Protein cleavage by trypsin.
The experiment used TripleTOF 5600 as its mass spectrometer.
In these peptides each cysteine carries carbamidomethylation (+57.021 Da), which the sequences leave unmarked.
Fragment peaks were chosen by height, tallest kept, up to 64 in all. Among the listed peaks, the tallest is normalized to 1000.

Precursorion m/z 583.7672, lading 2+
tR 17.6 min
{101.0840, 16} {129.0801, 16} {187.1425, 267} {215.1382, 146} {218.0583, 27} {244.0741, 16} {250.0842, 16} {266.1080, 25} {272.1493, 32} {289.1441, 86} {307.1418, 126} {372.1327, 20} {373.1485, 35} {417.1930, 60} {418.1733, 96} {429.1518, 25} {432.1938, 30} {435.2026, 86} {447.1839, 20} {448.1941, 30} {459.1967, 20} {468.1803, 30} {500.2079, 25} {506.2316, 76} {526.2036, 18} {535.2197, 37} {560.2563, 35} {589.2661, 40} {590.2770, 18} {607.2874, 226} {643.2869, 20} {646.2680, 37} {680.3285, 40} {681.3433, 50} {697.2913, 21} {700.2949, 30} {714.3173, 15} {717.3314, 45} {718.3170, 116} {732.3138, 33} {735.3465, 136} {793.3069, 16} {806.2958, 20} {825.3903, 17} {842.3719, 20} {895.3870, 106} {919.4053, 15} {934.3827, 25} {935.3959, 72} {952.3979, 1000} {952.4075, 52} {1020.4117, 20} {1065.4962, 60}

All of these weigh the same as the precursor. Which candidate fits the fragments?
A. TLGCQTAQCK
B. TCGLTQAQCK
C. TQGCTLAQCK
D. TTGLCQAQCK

A - TLGCQTAQCK.

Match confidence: 0.99
Identified fragments: [(952.3979, "y8+"), (187.1425, "a2+"), (607.2874, "y5+"), (215.1382, "b2+"), (735.3465, "y6+"), (307.1418, "y2+"), (718.3170, "y6-NH3+"), (895.3870, "y7+"), (418.1733, "y3-NH3+"), (435.2026, "y3+"), (506.2316, "y4+"), (417.1930, "y3-H2O+"), (1065.4962, "y9+"), (717.3314, "y6-H2O+"), (589.2661, "y5-H2O+"), (560.2563, "b5+"), (448.1941, "y7++"), (432.1938, "b4+"), (468.1803, "y8-NH3++"), (218.0583, "internal GC"), (934.3827, "y8-H2O+"), (643.2869, "b6-H2O+"), (842.3719, "b8-H2O+"), (1020.4117, "b9+"), (714.3173, "b7-H2O+")]